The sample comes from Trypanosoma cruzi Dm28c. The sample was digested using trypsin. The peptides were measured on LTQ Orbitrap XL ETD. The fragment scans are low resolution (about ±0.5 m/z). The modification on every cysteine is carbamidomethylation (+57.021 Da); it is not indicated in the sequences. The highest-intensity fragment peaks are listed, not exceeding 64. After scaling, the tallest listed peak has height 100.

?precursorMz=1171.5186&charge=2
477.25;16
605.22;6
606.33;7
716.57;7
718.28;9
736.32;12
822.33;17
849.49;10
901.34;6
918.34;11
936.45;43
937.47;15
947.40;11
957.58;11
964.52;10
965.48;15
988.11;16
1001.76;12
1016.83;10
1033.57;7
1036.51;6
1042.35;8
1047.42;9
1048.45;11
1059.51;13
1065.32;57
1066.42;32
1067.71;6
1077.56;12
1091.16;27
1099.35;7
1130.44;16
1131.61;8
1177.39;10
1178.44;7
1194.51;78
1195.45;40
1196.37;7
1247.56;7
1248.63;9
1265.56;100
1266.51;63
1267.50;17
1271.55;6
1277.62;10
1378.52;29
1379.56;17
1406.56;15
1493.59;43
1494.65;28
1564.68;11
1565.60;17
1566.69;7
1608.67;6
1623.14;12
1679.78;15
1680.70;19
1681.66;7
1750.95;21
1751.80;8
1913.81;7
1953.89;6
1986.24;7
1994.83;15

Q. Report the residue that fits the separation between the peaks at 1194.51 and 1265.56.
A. Here the gap is 71.05, a match for alanine (A) with its residue mass of 71.04.

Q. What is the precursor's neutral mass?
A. It is 2341.023 Da, since (m/z − 1.00728) × 2 gives that value.

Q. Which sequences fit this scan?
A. DLLSYADADLAEENSEESGWK
Confidence in the match: 99%
Alternative assignments: none

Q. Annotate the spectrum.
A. 477.25: y4 | 606.33: y5 | 822.33: y7 | 936.45: y8 | 1065.32: y9 | 1194.51: y10 | 1265.56: y11 | 1378.52: y12 | 1493.59: y13 | 1564.68: y14 | 1679.78: y15 | 1913.81: y17 | 957.58: y17++ | 849.49: b8 | 964.52: b9 | 1077.56: b10 | 1277.62: b12 | 1406.56: b13 | 718.28: y6-NH3 | 918.34: y8-H2O | 1047.42: y9-H2O | 1177.39: y10-NH3 | 1247.56: y11-H2O | 947.40: b9-NH3 | 1059.51: b10-H2O | 1130.44: b11-H2O | 1048.45: y9-NH3 or y19-H2O++ | 937.47: y8 13C | 1066.42: y9 13C | 1131.61: b11-H2O 13C | 1178.44: y10-NH3 13C | 1195.45: y10 13C | 1266.51: y11 13C | 1379.56: y12 13C | 1494.65: y13 13C | 1680.70: y15 13C

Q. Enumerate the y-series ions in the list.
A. y4, y5, y7, y8, y9, y10, y11, y12, y13, y14, y15 and y17.

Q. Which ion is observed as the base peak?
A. It is y11 at m/z 1265.56: the last 11 residues (AEENSEESGWK), charge 1+.

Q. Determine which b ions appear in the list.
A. b8, b9, b10, b12 and b13.

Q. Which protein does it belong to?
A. Transmembrane 9 superfamily member (TCDM_02501, V5B6B0), residues 296 to 316.